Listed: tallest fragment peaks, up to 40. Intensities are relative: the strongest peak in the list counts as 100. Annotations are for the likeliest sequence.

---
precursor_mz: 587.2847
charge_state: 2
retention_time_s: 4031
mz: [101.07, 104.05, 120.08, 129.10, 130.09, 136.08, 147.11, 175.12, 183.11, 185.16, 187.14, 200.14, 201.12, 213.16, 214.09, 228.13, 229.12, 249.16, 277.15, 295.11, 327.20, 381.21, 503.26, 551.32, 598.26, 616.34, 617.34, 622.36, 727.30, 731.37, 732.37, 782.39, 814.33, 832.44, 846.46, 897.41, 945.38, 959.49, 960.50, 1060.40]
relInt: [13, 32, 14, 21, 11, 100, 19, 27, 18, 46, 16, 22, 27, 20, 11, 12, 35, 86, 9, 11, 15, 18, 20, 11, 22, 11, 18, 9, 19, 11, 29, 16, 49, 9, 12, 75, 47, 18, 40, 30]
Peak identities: y1 = 147.11; y3 = 381.21; y5 = 551.32; y6 = 622.36; y7 = 782.39; y8 = 897.41; b2 = 277.15; y1-H2O = 129.10; y1-NH3 = 130.09; a2 = 249.16; Imm-F = 120.08; Imm-Y = 136.08
Putative peptide: YIDC[Carbamidomethyl]AGLSFK - confident
Modified residues: carbamidomethylation on C4 | Molecular formula: C53H80N12O16S | Calculated mass: 1172.5536 Da | Mass error: +1.1 ppm | Explained intensity: 38% | Cleavages seen: 6 of 9 | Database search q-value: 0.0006 | Neutral mass: 1172.555 Da | Residues the ladder does not order: Y1-I2, G6-L7, S8-F9

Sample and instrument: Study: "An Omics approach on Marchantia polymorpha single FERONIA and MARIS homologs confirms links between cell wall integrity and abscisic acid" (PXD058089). Organism of origin: Marchantia polymorpha. Sample conditions: run type: fraction series; material: thallus with rhizoids; pooled conditions: Tak-1, Tak-2, Mpfer-1, Mpmri-1; extract: strong cation exchange fractionation; fraction: SCX fraction 5. Proteolysis was carried out with trypsin. Run on Q Exactive Plus, fragmented with HCD.